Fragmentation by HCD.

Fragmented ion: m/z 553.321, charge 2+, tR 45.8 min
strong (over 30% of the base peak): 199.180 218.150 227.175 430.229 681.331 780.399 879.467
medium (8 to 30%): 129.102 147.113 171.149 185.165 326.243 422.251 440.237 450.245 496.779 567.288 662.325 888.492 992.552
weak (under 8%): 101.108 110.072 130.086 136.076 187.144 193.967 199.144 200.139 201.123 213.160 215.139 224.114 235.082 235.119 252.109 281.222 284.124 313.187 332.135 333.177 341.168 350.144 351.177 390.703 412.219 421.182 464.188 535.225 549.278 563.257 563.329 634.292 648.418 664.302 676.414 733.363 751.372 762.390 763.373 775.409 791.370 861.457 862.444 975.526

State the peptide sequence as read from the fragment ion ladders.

A precursor at m/z 553.321 with charge 2+ means a neutral mass of 1104.627 Da.

y ladder, read from the C-terminal end, beginning with water plus a proton (19.018):
y1 147.113: +128.095 = K
y2 218.150: +71.037 = A
y3 333.177: +115.027 = D
y4 430.229: +97.052 = P
y5 567.288: +137.059 = H
y6 681.331: +114.043 = N
y7 780.399: +99.068 = V
y8 879.467: +99.068 = V
y9 992.552: +113.085 = L/I
Going from the last y ion to the whole peptide (MH+): 113.08 = L/I

Starting from a proton (1.007), the b series reads from the N-terminus:
b2 227.175: +226.168 = a gap consistent with L/I + L/I
b3 326.243: +99.068 = V
b? 676.414: +350.171 = a gap (residues unknown)
b? 888.492: +212.078 = a gap that could be D + P
From: last b ion; to: whole peptide (MH+ - H2O); difference: 199.13 = a gap that could be A + K

Match: LLVVNHPDAK, calculated mass 1104.629 Da. These steps cannot tell L from I.

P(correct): 0.99
Peak labels:
y1 +K: 147.11
y2 +A: 218.15
y3 +D: 333.18
y4 +P: 430.23
y5 +H: 567.29
y6 +N: 681.33
y6^2+: 341.17
y7 +V: 780.40
y7^2+: 390.70
y8 +V: 879.47
y8^2+: 440.24
y9 +L: 992.55
y9^2+: 496.78
b2 +LL: 227.18
b3 +V: 326.24
b6 +VNH: 676.41
b8 +PD: 888.49
y1-H2O: 129.10
y1-NH3: 130.09
y2-H2O: 200.14
y2-NH3: 201.12
y4-H2O: 412.22
y5-H2O: 549.28
y6-NH3: 664.30
y7-H2O: 762.39
y7-NH3: 763.37
y8-H2O: 861.46
y8-NH3: 862.44
y9-NH3: 975.53
a2: 199.18
a6: 648.42
int(VV-CO): 171.15
int(LV-CO): 185.17
int(VV): 199.14
int(LV): 213.16
int(NH-CO): 224.11
int(HP): 235.12
int(NH): 252.11
int(PDA): 284.12
int(VVN): 313.19
int(HPD): 350.14
int(VNH): 351.18
int(HPDA): 421.18
int(VVNH): 450.25
int(NHPD): 464.19
imm(K): 101.11
imm(H): 110.07